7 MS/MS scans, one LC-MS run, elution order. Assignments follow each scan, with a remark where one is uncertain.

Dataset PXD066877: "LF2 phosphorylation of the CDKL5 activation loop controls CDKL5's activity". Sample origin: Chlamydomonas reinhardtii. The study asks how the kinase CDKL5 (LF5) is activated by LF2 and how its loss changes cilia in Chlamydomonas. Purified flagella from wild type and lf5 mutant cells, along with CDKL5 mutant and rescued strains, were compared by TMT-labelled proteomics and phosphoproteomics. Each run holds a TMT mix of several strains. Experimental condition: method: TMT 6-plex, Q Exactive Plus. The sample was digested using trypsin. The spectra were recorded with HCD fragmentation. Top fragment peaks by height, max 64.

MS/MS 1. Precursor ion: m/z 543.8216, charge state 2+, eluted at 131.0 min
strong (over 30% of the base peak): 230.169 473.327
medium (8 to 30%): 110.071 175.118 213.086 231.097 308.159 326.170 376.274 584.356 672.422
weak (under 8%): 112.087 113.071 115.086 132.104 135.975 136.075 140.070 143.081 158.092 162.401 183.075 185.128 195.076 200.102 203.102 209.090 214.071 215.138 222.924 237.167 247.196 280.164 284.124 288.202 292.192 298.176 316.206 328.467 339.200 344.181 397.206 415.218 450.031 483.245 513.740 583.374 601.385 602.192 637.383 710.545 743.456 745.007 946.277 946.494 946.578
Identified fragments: 376.274 y1 +K(+229.16); 473.327 y2 +P; 601.385 y3 +Q; 672.422 y4 +A; 743.456 y5 +A; 231.097 b2 +ET; 344.181 b3 +L; 415.218 b4 +A; 583.374 y3-18; 584.356 y3-17; 213.086 b2-18; 326.170 b3-18; 397.206 b4-18; 203.102 a2; 115.086 int AA-28; 143.081 int AA; 185.128 int LA; 200.102 int AQ; 215.138 int TL; 230.169 tag ion
Hits:
#1 ETLAAQPK(+229.16) (prob. 99%)
Mass error: +0.3 ppm | Protein's organism: Chlamydomonas reinhardtii

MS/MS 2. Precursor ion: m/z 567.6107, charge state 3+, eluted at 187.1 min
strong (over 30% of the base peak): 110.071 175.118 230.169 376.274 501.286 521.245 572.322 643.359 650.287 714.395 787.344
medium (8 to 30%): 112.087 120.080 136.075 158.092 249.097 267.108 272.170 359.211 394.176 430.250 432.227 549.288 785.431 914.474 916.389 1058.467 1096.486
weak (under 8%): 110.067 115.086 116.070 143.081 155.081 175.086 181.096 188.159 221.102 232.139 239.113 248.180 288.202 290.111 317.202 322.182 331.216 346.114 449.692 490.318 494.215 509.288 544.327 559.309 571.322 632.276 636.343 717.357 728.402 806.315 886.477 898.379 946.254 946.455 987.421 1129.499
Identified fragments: 175.118 y1 +R; 232.139 y2 +G; 521.245 y4 +SW(+15.99); 650.287 y5 +E; 787.344 y6 +H; 394.176 y6^2; 916.389 y7 +E; 987.421 y8 +A; 494.215 y8^2; 1058.467 y9 +A; 1129.499 y10 +A; 359.211 b1 +(+229.16)-E; 430.250 b2 +A; 501.286 b3 +A; 572.322 b4 +A; 643.359 b5 +A; 714.395 b6 +A; 785.431 b7 +A; 914.474 b8 +E; 158.092 y1-17; 632.276 y5-18; 898.379 y7-18; 449.692 y7-18^2; 331.216 a1; 544.327 a4; 886.477 a8; 115.086 int AA-28; 143.081 int AA; 239.113 int EH-28; 249.097 int EH-18; 267.108 int EH; 290.111 int SW(+15.99); 110.071 H immonium; 112.087 R-17 immonium; 230.169 tag ion
Hits:
#1 (+229.16)-EAAAAAAEHESW(+15.99)GR (prob. 75%)

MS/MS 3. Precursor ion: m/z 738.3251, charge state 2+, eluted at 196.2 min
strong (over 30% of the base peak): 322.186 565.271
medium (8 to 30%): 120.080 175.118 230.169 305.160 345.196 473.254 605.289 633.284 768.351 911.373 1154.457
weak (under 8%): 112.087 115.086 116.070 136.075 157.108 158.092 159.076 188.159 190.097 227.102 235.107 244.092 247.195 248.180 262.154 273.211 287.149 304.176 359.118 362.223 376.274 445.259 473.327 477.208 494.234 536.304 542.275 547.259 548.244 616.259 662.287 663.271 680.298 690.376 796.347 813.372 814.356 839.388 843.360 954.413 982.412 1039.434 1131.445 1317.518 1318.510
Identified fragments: 175.118 y1 +R; 322.186 y2 +F; 494.234 y4 +GD; 565.271 y5 +A; 680.298 y6 +N(+0.98); 843.360 y7 +Y; 1131.445 y9 +QC(+57.02); 345.196 b1 +(+229.16)-D; 473.254 b2 +Q; 633.284 b3 +C(+57.02); 796.347 b4 +Y; 911.373 b5 +N(+0.98); 982.412 b6 +A; 1039.434 b7 +G; 1154.457 b8 +D; 157.108 y1-18; 158.092 y1-17; 304.176 y2-18; 305.160 y2-17; 477.208 y4-17; 547.259 y5-18; 548.244 y5-17; 662.287 y6-18; 663.271 y6-17; 616.259 b3-17; 445.259 a2; 605.289 a3; 768.351 a4; 954.413 a6; 244.092 int N(+0.98)AG; 359.118 int N(+0.98)AGD; 112.087 R-17 immonium; 120.080 F immonium; 136.075 Y immonium; 230.169 tag ion
Hits:
#1 (+229.16)-DQC(+57.02)YN(+0.98)AGDFR (prob. 99%)
Mass error: +0.4 ppm | Protein's organism: Chlamydomonas reinhardtii

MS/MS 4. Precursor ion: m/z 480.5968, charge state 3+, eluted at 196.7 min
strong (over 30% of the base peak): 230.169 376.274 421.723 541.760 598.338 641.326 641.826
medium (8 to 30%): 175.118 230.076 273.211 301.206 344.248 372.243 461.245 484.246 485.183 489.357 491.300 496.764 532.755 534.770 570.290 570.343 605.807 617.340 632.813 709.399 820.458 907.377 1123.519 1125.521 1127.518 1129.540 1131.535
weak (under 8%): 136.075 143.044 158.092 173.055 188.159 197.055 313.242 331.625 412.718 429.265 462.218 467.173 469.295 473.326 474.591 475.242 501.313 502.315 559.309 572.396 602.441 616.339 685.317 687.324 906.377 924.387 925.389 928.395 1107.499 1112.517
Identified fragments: 376.274 y1 +K(+229.16); 491.300 y2 +D; 421.723 y5^2 +LSE(+21.98); 534.770 y7^2 +PE; 570.290 y8^2 +A; 301.206 b1 +(+229.16)-A; 372.243 b2 +A; 469.295 b3 +P; 598.338 b4 +E; 412.718 y5-18^2; 273.211 a1; 344.248 a2; 570.343 a4; 474.591 parent-18^3; 467.173 int LSE(+21.98)D; 230.169 tag ion
Hits:
#1 (+229.16)-AAPELSEDK(+229.16) with a sodium ion in place of a proton (+21.982 Da); the site is not settled (prob. 90%)

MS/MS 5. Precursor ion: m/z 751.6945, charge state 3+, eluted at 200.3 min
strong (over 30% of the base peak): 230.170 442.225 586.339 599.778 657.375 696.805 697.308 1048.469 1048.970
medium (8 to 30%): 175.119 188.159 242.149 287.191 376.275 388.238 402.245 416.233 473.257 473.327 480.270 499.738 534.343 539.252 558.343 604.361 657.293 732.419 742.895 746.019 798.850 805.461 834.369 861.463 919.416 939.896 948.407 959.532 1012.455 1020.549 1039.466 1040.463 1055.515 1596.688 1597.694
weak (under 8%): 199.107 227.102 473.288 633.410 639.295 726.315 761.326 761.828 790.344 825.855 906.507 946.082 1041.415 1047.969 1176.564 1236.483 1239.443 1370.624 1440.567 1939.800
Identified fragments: 376.275 y1 +K(+229.16); 604.361 y4 +GGN; 732.419 y6 +GA; 861.463 y7 +E; 499.738 y8^2 +D(+21.98); 599.778 y10^2 +AE; 657.293 y11^2 +D; 1596.688 y14 +PGE; 798.850 y14^2; 834.369 y15^2 +A; 919.416 y17^2 +GL; 287.191 b1 +(+229.16)-G; 416.233 b2 +E; 473.257 b3 +G; 586.339 b4 +L; 657.375 b5 +A; 1055.515 b9; 473.288 y2-17; 825.855 y15-17^2; 388.238 a2; 558.343 a4; 746.019 parent-17^3; 242.149 int GLA; 230.170 tag ion; 1597.694 y14+i
Hits:
#1 (+229.16)-GEGLAPGEDAEDEGAGGNK(+229.16) with a sodium ion in place of a proton (+21.982 Da); the site is not settled (prob. 90%)
Protein's organism: Chlamydomonas reinhardtii

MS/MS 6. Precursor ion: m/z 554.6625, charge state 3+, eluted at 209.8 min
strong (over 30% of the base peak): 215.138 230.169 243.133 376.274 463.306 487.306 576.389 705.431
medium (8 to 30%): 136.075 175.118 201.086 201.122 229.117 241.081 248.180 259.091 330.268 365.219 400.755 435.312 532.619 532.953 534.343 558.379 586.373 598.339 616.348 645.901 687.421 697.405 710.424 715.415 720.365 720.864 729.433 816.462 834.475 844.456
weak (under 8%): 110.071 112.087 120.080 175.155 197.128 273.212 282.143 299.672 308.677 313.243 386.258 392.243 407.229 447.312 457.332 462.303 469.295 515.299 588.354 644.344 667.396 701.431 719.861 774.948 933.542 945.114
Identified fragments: 376.274 y1 +K(+229.16); 463.306 y2 +S; 576.389 y3 +L; 705.431 y4 +E; 834.475 y5 +E; 933.542 y6 +V; 645.901 y7^2 +K(+229.16); 710.424 y8^2 +E; 774.948 y9^2 +E; 243.133 b2 +LE; 729.433 b4 +EK(+229.16); 365.219 b4^2; 558.379 y3-18; 687.421 y4-18; 816.462 y5-18; 215.138 a2; 201.122 int LS; 229.117 int VE; 241.081 int EE-18; 259.091 int EE; 457.332 int K(+229.16)V; 469.295 int EK(+229.16)-18; 487.306 int EK(+229.16); 586.373 int EK(+229.16)V; 598.339 int EEK(+229.16)-18; 616.348 int EEK(+229.16); 715.415 int EEK(+229.16)V; 230.169 tag ion
Hits:
#1 LEEK(+229.16)VEELSK(+229.16) (prob. 99%)
Mass error: +0.2 ppm | Protein's organism: Chlamydomonas reinhardtii

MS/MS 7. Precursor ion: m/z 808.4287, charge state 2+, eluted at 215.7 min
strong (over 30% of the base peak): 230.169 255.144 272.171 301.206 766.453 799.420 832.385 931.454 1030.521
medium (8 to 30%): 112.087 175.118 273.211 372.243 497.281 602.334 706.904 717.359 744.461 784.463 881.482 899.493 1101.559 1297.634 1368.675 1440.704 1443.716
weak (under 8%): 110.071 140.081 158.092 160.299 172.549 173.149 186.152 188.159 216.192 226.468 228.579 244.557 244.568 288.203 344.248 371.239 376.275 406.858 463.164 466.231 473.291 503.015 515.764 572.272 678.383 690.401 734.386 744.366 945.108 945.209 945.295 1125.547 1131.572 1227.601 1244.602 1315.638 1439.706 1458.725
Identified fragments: nothing assigned
Hits: unknown